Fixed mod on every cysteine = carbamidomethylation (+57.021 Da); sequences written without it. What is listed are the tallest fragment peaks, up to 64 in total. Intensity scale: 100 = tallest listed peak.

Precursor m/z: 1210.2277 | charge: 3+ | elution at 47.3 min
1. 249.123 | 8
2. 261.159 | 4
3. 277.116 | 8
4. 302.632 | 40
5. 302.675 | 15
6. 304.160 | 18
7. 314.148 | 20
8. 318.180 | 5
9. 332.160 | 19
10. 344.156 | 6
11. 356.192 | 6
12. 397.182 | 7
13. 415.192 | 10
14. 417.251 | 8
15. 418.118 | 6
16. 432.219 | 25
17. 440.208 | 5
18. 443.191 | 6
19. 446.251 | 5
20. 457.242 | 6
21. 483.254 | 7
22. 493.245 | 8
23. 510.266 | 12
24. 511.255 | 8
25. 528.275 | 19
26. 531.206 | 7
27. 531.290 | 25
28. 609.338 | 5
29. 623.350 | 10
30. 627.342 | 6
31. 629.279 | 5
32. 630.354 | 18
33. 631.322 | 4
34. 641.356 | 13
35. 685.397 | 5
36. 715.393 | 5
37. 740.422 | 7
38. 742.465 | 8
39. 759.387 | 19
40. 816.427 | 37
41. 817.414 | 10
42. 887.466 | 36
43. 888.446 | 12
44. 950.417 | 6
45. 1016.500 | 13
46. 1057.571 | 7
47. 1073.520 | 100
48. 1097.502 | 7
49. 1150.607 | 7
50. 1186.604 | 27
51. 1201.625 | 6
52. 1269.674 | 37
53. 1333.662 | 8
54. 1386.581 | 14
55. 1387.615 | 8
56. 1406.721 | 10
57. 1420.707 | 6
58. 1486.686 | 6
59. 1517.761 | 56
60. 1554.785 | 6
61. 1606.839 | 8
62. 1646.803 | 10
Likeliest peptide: ATGGQLIVTMSNMDGEETFEPSFLGEAGEVVQER
Confidence: firm, 99%
Molecular formula: C154H242N40O57S2; Error: -2.7 ppm; Bonds covered: 18 of 33; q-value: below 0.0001
Fragment matches:
- 1073.520: y10
- 1517.761: y14
- 816.427: y7
- 887.466: y8
- 1186.604: y11
- 432.219: y3
- 531.290: y4
- 314.148: int PSF-H2O
- 528.275: b6
- 759.387: y6
- 332.160: int PSF
- 304.160: y2
- 630.354: y5
- 641.356: b7
- 1016.500: y9
- 888.446: y16-H2O^2
- 510.266: b6-H2O
- 623.350: b7-H2O
- 1646.803: y15
- 415.192: b5
- 277.116: int FE
- 511.255: b6-NH3
- 249.123: int TF
- 1333.662: y12
- 740.422: b8
- 397.182: b5-H2O
- 356.192: int GGQL
- 344.156: int TGGQ
- 1420.707: y13
- 318.180: int FLG
- 261.159: int FL

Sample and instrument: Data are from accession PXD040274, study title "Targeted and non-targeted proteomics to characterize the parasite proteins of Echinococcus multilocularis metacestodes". Sample organism: Echinococcus multilocularis. enzyme=trypsin. Ion dissociation was performed by HCD.